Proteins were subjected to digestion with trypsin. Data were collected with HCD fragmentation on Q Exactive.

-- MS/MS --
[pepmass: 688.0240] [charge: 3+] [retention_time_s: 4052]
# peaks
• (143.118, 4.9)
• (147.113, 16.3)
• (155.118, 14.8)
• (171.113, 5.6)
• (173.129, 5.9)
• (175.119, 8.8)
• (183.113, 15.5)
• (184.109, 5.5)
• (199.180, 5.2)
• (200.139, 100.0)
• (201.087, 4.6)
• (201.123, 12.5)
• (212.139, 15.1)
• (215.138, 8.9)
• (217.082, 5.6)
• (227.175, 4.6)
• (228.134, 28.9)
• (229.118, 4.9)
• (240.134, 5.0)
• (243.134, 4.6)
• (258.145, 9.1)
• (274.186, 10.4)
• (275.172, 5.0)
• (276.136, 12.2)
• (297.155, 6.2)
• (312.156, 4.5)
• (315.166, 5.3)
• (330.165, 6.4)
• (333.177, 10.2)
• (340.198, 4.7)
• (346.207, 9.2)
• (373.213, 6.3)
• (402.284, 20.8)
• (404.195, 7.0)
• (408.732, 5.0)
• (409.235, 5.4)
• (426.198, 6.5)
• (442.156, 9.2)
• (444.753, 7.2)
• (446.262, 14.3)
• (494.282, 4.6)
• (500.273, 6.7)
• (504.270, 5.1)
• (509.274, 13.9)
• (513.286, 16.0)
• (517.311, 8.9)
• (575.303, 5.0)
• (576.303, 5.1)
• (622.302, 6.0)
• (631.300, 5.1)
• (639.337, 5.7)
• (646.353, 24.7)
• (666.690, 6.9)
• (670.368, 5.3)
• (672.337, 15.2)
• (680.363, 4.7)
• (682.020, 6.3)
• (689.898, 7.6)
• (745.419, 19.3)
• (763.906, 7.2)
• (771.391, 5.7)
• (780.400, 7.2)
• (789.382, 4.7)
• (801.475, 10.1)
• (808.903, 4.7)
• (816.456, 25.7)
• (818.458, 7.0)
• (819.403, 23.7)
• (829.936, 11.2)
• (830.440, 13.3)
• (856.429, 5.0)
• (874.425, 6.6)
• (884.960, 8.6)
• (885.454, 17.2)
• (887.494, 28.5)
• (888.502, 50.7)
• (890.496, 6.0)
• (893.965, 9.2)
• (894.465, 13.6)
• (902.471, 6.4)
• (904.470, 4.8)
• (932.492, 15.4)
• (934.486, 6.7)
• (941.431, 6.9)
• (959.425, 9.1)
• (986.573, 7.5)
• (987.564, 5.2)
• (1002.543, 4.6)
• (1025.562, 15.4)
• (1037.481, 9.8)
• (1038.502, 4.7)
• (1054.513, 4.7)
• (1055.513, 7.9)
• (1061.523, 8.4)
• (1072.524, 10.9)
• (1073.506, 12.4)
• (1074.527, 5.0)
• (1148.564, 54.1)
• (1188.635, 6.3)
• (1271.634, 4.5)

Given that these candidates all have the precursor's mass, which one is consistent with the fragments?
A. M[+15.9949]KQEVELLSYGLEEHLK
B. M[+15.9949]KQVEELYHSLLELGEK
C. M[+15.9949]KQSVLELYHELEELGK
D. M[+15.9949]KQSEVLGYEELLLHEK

Answer: B (M[+15.9949]KQVEELYHSLLELGEK). A count of matched b and y ions gives 7 for A, 19 for B, 8 for C and 5 for D.

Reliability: confident
Assigned peaks:
ion	m/z
y8	888.502
b15-NH3^2	885.454
y1	147.113
y9^2	513.286
y9	1025.562
b2-CH4SO	212.139
y4	446.262
b15^2 M+1	894.465
y14^2 M+1	830.440
b2	276.136
y14^2	829.936
y3	333.177
y7	801.475
b8	1037.481
b15^2	893.965
y2-H2O	258.145
b15-H2O^2	884.960
y8^2	444.753
y13^2	780.400
b3	404.195
p-CH4SO^3	666.690
b7	874.425
p-H2O^3	682.020
y10	1188.635
b10-H2O^2	622.302
y13-H2O^2	771.391
y3-H2O	315.166
y6-H2O	670.368
b10^2	631.300
y9-H2O^2	504.270
b7-H2O	856.429
y5	575.303
b13^2	808.903
b3-CH4SO	340.198
b4-H2O^2	243.134